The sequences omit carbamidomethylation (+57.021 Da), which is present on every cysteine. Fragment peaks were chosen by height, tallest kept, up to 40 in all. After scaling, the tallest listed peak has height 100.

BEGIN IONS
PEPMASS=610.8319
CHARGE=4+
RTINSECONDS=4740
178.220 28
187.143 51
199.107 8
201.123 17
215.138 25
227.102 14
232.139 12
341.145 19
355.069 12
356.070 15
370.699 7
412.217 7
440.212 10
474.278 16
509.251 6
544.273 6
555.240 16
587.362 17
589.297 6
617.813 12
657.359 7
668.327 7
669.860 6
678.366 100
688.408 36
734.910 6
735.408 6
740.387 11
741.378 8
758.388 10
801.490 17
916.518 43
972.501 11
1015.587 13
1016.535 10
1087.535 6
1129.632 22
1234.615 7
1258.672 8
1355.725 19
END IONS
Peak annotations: 232.139 (y2), 474.278 (y3), 587.362 (y4), 688.408 (y5), 801.490 (y6), 916.518 (y7), 1015.587 (y8), 1129.632 (y9), 1258.672 (y10), 1355.725 (y11), 678.366 (y11(2+)), 734.910 (y12(2+)), 215.138 (b2), 657.359 (b6), 972.501 (b9), 669.860 (y11-NH3(2+)), 740.387 (b7-H2O), 741.378 (b7-NH3), 187.143 (a2), 199.107 (int PE-CO), 201.123 (int LS), 227.102 (int PE), 341.145 (int PEN), 440.212 (int PENV), 555.240 (int PENVD), 668.327 (int PENVDI), 735.408 (y12(2+) isotope)
Call: TILSNQTVDIPENVDITLK[GG]GR [0.99]
Order not fixed by the main ion series: T1-I2, L3-Q6, T7-D9, G20-R21

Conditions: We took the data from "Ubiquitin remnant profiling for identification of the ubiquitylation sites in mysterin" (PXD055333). The origin of the sample is Homo sapiens. Sample details: strain: HEK293T; material: cells; genotype: mysterin wild type overexpression; extract: K-ε-GG ubiquitin remnant peptide enrichment. Proteins were cut into peptides with trypsin. Instrument: Orbitrap Fusion Lumos; fragmentation: HCD.